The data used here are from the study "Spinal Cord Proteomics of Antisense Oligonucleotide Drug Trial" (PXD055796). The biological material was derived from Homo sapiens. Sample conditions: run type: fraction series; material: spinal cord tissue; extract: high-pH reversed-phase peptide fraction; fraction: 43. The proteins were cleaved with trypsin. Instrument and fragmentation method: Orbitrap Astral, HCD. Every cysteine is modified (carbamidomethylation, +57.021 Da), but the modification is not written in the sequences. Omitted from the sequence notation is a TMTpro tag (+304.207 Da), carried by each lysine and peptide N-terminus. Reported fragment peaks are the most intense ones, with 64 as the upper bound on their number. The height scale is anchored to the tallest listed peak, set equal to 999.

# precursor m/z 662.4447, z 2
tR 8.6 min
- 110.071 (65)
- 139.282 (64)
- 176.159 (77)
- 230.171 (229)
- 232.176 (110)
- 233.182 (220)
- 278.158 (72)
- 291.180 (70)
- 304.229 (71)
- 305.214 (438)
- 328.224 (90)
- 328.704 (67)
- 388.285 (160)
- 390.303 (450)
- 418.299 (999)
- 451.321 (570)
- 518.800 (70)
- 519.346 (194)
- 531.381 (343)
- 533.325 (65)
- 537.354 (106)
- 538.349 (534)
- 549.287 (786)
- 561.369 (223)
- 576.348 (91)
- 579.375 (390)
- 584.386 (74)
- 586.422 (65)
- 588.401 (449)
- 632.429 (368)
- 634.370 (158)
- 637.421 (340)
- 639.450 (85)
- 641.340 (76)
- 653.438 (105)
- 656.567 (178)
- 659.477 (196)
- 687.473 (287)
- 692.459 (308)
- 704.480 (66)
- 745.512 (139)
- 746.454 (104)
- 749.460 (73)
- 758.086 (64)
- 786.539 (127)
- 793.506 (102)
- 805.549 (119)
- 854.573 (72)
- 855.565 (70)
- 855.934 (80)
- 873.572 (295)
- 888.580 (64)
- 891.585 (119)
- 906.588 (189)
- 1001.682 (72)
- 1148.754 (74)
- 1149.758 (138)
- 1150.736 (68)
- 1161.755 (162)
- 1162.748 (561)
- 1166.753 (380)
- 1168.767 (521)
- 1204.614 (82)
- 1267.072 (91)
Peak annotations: {"y1 +K": 451.321, "y2 +S": 538.349, "y3 +V": 637.421, "y5 +GV": 793.506, "y6 +L": 906.588, "b1 +L": 418.299, "b2 +L": 531.381, "b3 +G": 588.401, "b4 +V": 687.473, "b5 +V": 786.539, "b6 +S": 873.572, "y6-H2O": 888.580, "b6-H2O": 855.565, "a1": 390.303, "a4": 659.477, "p-H2O^2+": 653.438, "intact tag": 305.214}
Best match: LLGVVSK
Est. probability: 0.99
Modifications: only the fixed ones
Elemental formula: C49[13C]14H112N10[15N]4O15
Precursor error: -2.6 ppm
Share of listed intensity explained: 43%
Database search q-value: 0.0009
From protein: Insulin receptor (INSR, P06213)
Position in protein: 1089-1095
Neutral mass: 1322.875 Da